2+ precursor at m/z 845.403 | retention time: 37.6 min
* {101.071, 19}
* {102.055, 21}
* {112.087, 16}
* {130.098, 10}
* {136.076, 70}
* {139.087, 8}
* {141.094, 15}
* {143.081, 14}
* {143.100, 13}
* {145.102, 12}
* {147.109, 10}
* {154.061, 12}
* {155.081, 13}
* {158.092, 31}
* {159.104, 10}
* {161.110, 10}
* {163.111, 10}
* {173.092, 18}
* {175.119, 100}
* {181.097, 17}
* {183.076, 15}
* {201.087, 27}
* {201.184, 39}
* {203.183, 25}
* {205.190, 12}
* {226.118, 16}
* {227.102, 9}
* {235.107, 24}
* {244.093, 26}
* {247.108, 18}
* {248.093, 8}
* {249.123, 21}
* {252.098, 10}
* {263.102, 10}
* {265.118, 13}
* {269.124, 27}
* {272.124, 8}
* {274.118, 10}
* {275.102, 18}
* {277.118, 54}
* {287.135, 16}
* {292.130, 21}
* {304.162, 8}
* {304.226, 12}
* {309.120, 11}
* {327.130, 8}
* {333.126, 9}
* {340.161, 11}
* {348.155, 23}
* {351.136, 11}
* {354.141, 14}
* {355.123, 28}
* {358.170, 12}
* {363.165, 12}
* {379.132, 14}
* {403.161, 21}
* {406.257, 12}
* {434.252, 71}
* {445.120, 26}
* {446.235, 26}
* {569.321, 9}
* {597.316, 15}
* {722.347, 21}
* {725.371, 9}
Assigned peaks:
| m/z | ion |
|---|---|
| 175.119 | y(1) |
| 304.162 | y(2) |
| 446.235 | y(4) |
| 722.347 | y(6) |
| 434.252 | b(1) |
| 597.316 | b(2) |
| 725.371 | b(3) |
| 158.092 | y(1)-NH3 |
| 287.135 | y(2)-NH3 |
| 358.170 | y(3)-NH3 |
| 406.257 | a(1) |
| 569.321 | a(2) |
| 244.093 | int AGD |
| 272.124 | int EAA |
| 348.155 | int FEA |
| 363.165 | int YQA |
| 101.071 | Q immonium |
| 102.055 | E immonium |
| 112.087 | R-NH3 immonium |
| 136.076 | Y immonium |
Plausible peptides:
  (itraq8)-EYQAGDFEAAER	very high
PTMs: an iTRAQ 8-plex tag on the N-terminus; Calculated monoisotopic mass: 1688.7949 Da; Matched intensity: 42%; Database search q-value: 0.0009; Neutral mass: 1688.791 Da

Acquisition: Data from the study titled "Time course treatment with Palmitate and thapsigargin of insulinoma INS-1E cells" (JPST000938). The specimen is from Rattus rattus. The sample: material: INS-1E insulinoma cells; strain: INS-1E. Proteins were digested with trypsin. The mass spectrometer used was LTQ Orbitrap Velos, with HCD as the fragmentation method.